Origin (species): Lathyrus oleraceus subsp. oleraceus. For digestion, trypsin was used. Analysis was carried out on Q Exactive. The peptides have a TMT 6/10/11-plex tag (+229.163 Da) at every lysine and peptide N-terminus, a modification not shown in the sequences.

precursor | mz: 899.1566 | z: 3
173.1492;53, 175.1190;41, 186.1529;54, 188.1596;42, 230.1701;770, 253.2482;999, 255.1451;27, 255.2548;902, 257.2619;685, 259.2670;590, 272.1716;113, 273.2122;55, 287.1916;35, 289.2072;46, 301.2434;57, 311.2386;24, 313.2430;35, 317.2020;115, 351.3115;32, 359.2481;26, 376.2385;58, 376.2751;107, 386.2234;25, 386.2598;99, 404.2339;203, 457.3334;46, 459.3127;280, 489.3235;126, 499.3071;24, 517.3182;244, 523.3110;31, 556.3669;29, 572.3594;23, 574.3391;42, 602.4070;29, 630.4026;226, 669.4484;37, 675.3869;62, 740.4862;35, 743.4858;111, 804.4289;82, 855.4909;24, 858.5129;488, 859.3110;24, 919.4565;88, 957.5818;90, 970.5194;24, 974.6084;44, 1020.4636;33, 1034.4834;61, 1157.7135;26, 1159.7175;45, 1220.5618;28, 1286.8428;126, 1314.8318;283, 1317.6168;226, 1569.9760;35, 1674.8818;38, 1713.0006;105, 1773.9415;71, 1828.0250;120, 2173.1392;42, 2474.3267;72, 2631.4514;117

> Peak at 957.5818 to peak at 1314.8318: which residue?
Observed difference: 357.2500. Matching residue: lysine (K) with a TMT 6/10/11-plex tag. Residue mass: 357.2579.

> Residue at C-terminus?
Residue: lysine (K).

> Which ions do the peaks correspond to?
376.2751 [y1], 523.3110 [y2], 317.2020 [b1], 404.2339 [b2], 517.3182 [b3], 630.4026 [b4], 743.4858 [b5], 858.5129 [b6], 957.5818 [b7], 1314.8318 [b8], 1713.0006 [b11], 1828.0250 [b12], 2173.1392 [b15], 359.2481 [y1-NH3], 459.3127 [y2-CH4SO], 574.3391 [y3-CH4SO], 675.3869 [y4-CH4SO], 804.4289 [y5-CH4SO], 919.4565 [y6-CH4SO], 1034.4834 [y7-CH4SO], 1220.5618 [y8-CH4SO], 1317.6168 [y9-CH4SO], 1674.8818 [y10-CH4SO], 1773.9415 [y11-CH4SO], 386.2234 [b2-H2O], 499.3071 [b3-H2O], 970.5194 [b13-NH3++], 289.2072 [a1], 376.2385 [a2], 489.3235 [a3], 602.4070 [a4], 1286.8428 [a8], 572.3594 [internal-DVK], 230.1701 [tag ion]

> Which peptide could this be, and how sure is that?
SSILLDVKPWDDETDM[+15.9949]K
Match confidence: 0.99
Not ruled out: none